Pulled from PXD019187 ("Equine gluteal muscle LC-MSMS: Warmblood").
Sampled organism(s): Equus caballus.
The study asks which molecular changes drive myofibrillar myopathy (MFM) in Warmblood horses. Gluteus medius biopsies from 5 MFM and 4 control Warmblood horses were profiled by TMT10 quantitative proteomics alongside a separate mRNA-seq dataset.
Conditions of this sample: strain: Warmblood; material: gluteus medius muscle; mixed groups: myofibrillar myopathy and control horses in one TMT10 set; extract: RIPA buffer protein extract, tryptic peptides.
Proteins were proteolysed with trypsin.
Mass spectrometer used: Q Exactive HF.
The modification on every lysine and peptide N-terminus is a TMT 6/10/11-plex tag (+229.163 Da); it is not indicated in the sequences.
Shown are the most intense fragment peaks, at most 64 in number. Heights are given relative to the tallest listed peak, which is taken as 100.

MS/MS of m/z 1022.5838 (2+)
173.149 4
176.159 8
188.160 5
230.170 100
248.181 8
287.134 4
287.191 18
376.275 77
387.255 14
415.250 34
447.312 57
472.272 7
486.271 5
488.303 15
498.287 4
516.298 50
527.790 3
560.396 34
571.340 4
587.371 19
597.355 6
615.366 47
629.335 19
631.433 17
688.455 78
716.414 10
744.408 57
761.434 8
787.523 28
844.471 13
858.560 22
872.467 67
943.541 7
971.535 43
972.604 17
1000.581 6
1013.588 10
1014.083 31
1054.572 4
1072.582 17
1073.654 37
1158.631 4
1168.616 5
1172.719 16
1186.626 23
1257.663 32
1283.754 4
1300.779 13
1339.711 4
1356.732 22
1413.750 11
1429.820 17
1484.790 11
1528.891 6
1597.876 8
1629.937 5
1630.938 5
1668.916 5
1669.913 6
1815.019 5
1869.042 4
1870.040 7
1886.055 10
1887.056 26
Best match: GQTVEQVTNAVGALAK (near certain, 99%)
Molecular formula: C83[13C]8H156N22[15N]2O28 | Theoretical neutral mass: 2043.1730 Da | Precursor error: -9.8 ppm | Share of listed intensity explained: 90% | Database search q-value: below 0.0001 | Neutral mass: 2043.153 Da | Residues the ladder does not order: none
Identified fragments:
230.170 → cleaved tag
688.455 → y5
376.275 → y1
872.467 → b6
447.312 → y2
744.408 → b5
516.298 → b3
615.366 → b4
971.535 → b7
1073.654 → y9
560.396 → y3
415.250 → b2
1257.663 → b10
1014.083 → prec-NH3²⁺
787.523 → y6
1186.626 → b9
1356.732 → b11
858.560 → y7
587.371 → a4
287.191 → b1
631.433 → y4
972.604 → y8
1072.582 → b8
1429.820 → y12
1172.719 → y10
488.303 → a3
387.255 → a2
844.471 → a6
1300.779 → y11
1484.790 → b13
1413.750 → b12
1013.588 → prec-H2O²⁺
716.414 → a5
1597.876 → b14
943.541 → a7
1669.913 → b15 13C
1528.891 → y13
597.355 → b4-H2O
1668.916 → b15
1630.938 → y14 13C
1168.616 → b9-H2O
1629.937 → y14
1054.572 → b8-H2O
498.287 → b3-H2O
287.134 → int TNA
1158.631 → a9
1283.754 → y11-NH3
1339.711 → b11-NH3